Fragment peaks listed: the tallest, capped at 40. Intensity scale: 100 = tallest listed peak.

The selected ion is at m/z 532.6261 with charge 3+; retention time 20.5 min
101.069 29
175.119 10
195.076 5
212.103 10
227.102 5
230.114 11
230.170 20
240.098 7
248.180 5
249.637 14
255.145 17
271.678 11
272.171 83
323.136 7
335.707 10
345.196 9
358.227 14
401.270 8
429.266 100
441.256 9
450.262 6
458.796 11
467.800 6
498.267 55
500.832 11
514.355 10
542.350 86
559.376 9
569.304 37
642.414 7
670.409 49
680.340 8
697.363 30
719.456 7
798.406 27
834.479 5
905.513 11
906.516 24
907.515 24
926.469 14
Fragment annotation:
175.119	y1
272.171	y2
498.267	y4
249.637	y4 2+
569.304	y5
697.363	y6
798.406	y7
926.469	y8
358.227	b2
429.266	b3
542.350	b4
670.409	b5
255.145	y2-NH3
680.340	y6-NH3
401.270	a3
514.355	a4
642.414	a5
212.103	QT-H2O internal
227.102	PE internal
230.114	QT internal
101.069	imm Q
230.170	tag ion
Proposed sequence: (tmt)-GAALQQTQAPEPR, probability 99%
Molecular formula: C65[13C]4H115N20[15N]O22 | Precursor error: -4.1 ppm | Share of listed intensity explained: 78% | Bond coverage: 10 of 12 | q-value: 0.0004 | Protein's organism: Mus musculus | Measured neutral mass: 1594.856 Da | Residues the ladder does not order: G1-A2, P10-E11

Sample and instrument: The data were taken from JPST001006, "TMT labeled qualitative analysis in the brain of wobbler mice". The specimen is from Mus musculus. Recorded for this sample: material: brain; tmt mix: wobbler and wild type; fraction: 5. Protein digestion was performed with trypsin. Instrument of acquisition: Q Exactive.